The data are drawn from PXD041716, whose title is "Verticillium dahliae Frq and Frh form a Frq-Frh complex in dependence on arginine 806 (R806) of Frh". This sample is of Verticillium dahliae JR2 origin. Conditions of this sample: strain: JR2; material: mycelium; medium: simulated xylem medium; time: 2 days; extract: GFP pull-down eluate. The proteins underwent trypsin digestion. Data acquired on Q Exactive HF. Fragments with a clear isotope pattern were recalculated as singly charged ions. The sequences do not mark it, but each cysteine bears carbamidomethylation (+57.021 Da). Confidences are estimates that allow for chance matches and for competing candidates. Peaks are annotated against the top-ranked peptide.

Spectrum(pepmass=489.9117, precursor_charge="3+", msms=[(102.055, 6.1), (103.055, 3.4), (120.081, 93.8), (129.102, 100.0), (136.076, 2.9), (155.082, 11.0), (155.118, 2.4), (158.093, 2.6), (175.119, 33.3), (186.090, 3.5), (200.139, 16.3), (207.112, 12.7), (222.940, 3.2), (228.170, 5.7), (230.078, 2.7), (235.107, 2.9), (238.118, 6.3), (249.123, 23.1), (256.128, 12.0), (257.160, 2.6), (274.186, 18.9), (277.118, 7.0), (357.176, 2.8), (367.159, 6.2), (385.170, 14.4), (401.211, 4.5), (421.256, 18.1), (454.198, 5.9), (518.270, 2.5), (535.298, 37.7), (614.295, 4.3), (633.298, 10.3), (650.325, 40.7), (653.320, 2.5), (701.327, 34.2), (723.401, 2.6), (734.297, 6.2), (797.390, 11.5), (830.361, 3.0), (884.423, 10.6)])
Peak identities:
175.119 y1
274.186 y2
421.256 y3
535.298 y4
650.325 y5
797.390 y6
884.423 y7
200.139 b2
158.093 y1-NH3
257.160 y2-NH3
518.270 y4-NH3
633.298 y5-NH3
653.320 b7-H2O
155.082 int. PG
207.112 int. SF-CO
230.078 int. DN
235.107 int. SF
238.118 int. PGT-H2O
256.128 int. PGT
385.170 int. PGTE
102.055 imm. E
120.081 imm. F
Best match: AKPGTESFDNFVR (very high, 98%)
Modified residues: none
Formula: C65H98N18O21
Calculated monoisotopic mass: 1466.7154 Da
Intensity explained: 63%
Bond coverage: 8 of 12
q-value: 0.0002
Neutral mass: 1466.713 Da
Order not fixed by the main ion series: A1-K2, P3-E6